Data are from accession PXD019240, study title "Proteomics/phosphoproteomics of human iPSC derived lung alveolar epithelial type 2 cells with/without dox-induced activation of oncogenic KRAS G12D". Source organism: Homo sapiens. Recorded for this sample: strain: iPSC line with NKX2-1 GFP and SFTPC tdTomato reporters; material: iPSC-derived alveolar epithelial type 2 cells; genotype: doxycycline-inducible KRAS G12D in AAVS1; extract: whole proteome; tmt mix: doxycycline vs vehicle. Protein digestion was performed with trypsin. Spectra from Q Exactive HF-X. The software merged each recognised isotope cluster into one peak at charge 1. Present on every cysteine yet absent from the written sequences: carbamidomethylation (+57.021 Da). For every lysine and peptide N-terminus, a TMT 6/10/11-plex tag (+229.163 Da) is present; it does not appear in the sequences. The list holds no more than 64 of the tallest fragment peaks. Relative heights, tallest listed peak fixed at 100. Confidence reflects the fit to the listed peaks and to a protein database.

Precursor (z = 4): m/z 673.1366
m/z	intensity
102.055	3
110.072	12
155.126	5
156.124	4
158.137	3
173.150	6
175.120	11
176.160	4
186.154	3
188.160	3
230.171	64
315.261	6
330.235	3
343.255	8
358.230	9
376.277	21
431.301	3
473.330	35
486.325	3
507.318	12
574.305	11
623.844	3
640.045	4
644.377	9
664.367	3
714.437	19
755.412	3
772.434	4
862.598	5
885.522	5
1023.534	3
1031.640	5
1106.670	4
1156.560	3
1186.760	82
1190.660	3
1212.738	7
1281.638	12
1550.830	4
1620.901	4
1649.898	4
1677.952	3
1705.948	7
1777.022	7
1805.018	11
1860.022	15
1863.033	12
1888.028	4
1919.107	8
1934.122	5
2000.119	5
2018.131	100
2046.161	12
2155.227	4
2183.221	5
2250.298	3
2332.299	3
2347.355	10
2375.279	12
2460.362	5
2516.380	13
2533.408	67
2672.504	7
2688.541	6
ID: QCKQCANKVLQHMK - 0.99
Calculated mass: 2688.5161 Da
Order taken from the database: C2-K8
What each peak is: 110.07 (H immonium), 230.17 (whole tag), 330.24 (a_1), 358.23 (b_1), 376.28 (y_1), 507.32 (y_2), 640.05 (b_10³⁺), 644.38 (y_3), 755.41 (y_4-NH3), 772.43 (y_4), 885.52 (y_5), 1677.95 (a_8), 1705.95 (b_8), 1777.02 (a_9), 1805.02 (b_9), 2046.16 (b_11), 2155.23 (a_12), 2183.22 (b_12), 2332.30 (y_13)